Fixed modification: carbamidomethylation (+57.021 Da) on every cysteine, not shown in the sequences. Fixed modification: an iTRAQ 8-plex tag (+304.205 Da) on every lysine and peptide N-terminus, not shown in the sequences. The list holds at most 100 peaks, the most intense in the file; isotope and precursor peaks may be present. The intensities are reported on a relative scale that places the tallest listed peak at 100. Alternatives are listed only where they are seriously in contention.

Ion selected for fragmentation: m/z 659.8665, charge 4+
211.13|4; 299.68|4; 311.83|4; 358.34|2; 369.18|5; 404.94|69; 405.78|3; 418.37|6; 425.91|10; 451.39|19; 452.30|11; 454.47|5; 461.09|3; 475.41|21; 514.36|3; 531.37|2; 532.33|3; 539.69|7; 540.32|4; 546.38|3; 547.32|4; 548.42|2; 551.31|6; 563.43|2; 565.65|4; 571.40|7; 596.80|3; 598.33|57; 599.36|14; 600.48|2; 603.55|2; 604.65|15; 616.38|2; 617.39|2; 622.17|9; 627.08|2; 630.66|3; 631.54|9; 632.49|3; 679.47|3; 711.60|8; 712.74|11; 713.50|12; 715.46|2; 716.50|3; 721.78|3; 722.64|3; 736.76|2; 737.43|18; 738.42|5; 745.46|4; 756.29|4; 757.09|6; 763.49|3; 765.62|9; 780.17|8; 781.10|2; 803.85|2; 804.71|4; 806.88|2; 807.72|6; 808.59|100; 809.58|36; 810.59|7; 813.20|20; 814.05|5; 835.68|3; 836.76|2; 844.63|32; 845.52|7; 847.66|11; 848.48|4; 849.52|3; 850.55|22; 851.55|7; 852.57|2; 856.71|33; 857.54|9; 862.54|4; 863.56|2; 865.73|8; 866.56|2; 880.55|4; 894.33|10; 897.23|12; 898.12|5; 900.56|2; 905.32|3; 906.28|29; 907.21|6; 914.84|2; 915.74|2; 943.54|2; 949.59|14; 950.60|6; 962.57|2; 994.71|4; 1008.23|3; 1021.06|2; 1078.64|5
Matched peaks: 451.39 [y(1)] | 598.33 [y(2)] | 711.60 [y(3)] | 808.59 [y(4)] | 404.94 [y(4)(2+)] | 994.71 [y(6)] | 679.47 [y(9)(2+)] | 844.63 [y(12)(2+)] | 894.33 [y(13)(2+)] | 551.31 [b(2)] | 737.43 [b(4)] | 850.55 [b(5)] | 425.91 [b(5)(2+)] | 949.59 [b(6)] | 475.41 [b(6)(2+)] | 1078.64 [b(7)] | 765.62 [b(11)(2+)] | 631.54 [b(9)-H2O(2+)] | 813.20 [b(12)-H2O(2+)] | 856.71 [b(13)-H2O(2+)] | 906.28 [b(14)-H2O(2+)] | 599.36 [y(2) isotope] | 738.42 [b(4) isotope] | 809.58 [y(4) isotope] | 851.55 [b(5) isotope]
Top candidate: M[+15.9949]VADLVENSYSISVPIFK
Est. probability: 99%
Not ruled out: none close
Mods: oxidation on M1
Error: -0.9 ppm
Matched intensity: 63%
Bond coverage: 12 of 17
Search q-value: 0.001
Source protein: Vigilin (Hdlbp, Q9Z1A6)
Location: 573-590
Order taken from the database: M1-V2, A3-D4, N8-S9, Y10-S11, S13-V14

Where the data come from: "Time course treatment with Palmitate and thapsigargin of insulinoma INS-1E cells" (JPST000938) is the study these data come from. The sample derives from Rattus rattus. The sample: material: INS-1E insulinoma cells; strain: INS-1E. Digestion was done with trypsin. Acquisition details: instrument LTQ Orbitrap Velos, fragmentation CID. The fragment scans are low resolution (about ±0.5 m/z).